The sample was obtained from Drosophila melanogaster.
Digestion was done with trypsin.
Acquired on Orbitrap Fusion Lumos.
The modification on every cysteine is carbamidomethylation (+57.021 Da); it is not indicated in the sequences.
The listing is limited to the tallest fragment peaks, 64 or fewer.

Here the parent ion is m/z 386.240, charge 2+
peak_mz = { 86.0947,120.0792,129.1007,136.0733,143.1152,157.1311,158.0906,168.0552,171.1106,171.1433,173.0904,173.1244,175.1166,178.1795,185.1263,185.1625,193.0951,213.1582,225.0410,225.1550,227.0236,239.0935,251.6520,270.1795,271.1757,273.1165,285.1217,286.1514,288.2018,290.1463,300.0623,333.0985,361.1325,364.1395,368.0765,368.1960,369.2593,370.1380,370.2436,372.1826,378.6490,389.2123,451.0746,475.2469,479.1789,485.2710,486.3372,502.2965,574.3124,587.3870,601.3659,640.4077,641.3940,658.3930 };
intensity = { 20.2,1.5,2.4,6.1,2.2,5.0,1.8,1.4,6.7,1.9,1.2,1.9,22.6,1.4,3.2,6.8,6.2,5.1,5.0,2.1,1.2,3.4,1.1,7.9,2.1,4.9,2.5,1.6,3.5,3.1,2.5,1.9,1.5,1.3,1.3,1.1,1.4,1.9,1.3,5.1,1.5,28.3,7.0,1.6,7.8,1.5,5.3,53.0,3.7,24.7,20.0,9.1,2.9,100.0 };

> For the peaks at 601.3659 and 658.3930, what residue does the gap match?
The two peaks differ by 57.0271; this matches glycine (G), residue mass 57.0215.

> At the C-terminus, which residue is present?
Arginine (R).

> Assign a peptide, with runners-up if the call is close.
LGVIVDR, very high, 99%

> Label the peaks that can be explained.
658.3930 y6+, 502.2965 y4+, 389.2123 y3+, 175.1166 y1+, 86.0947 L/I immonium, 601.3659 y5+, 270.1795 b3+, 185.1625 VI-CO internal, 171.1106 b2+, 213.1582 VI internal, 372.1826 y3-NH3+, 273.1165 y2-NH3+, 290.1463 y2+, 143.1152 a2+, 158.0906 y1-NH3+, 485.2710 y4-NH3+, 251.6520 y4++